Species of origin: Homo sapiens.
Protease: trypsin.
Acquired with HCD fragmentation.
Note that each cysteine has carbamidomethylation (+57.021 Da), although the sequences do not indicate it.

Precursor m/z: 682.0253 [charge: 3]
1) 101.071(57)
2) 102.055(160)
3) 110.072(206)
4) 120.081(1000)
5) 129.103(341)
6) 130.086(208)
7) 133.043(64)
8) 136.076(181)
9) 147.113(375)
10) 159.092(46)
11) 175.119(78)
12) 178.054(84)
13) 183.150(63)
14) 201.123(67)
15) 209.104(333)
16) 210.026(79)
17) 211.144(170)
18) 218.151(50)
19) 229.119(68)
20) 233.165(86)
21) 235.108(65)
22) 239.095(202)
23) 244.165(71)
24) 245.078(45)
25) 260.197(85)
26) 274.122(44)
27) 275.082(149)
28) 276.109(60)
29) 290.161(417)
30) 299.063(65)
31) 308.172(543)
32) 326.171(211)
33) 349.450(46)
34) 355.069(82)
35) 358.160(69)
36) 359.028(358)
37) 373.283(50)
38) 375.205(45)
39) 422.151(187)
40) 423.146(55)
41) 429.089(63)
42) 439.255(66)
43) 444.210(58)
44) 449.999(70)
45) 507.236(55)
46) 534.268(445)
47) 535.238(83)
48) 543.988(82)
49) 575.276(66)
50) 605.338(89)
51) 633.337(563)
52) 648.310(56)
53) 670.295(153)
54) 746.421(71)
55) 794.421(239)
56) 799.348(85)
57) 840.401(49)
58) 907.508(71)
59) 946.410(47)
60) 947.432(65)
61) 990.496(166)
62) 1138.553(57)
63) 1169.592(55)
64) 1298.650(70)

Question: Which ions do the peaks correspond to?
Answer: {"147.11": "y1 +K", "260.20": "y2 +I", "373.28": "y3 +L", "794.42": "y6 +CNF", "907.51": "y7 +L", "1298.65": "y10 +EDF", "209.10": "b2 +HA", "308.17": "b3 +V", "534.27": "b5 +PE", "633.34": "b6 +V", "746.42": "b7 +I", "990.50": "b9 +ED", "129.10": "y1-H2O", "130.09": "y1-NH3", "290.16": "b3-H2O", "605.34": "a6", "201.12": "internal EV-CO", "229.12": "internal EV", "245.08": "internal ED", "274.12": "internal LC", "275.08": "internal CN", "326.17": "internal VPE", "358.16": "internal IED", "375.21": "internal NFL", "422.15": "internal CNF", "439.26": "internal PEVI", "535.24": "internal FLCN", "102.06": "imm E", "110.07": "imm H", "120.08": "imm F", "133.04": "imm C(cam)"}

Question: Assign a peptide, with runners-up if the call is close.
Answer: HAVPEVIEDFLCNFLIK
Confidence in the match: near certain, 99%

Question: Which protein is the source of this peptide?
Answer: Sperm-associated antigen 16 protein (SPAG16, Q8N0X2), residues 103 to 119.